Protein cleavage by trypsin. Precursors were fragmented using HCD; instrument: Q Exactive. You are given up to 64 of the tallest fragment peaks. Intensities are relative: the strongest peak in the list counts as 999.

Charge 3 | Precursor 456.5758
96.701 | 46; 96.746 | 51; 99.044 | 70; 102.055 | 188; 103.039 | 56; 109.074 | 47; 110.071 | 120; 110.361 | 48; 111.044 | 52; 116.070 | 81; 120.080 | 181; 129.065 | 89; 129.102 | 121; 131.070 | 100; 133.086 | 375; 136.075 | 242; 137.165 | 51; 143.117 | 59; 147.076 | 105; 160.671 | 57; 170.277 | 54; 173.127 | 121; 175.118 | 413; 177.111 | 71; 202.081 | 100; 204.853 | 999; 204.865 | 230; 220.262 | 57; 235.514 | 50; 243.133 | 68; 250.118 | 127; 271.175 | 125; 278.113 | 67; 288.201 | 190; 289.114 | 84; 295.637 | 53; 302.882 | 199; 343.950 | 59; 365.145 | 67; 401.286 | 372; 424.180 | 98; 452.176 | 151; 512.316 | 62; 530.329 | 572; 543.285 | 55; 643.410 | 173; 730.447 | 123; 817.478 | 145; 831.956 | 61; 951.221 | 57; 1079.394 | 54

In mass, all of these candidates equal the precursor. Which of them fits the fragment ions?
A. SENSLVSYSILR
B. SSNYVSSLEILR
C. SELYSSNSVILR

Candidate B. Matching the b and y ions to the spectrum gives 3 for A, 9 for B and 3 for C.

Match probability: 99%
Peaks accounted for:
530.329  y4
175.118  y1
401.286  y3
136.075  immonium Y
288.201  y2
102.055  immonium E
643.410  y5
452.176  b4
817.478  y7
271.175  y2-NH3
730.447  y6
147.076  a2
424.180  a4
289.114  b3
365.145  internal SNY
512.316  y4-H2O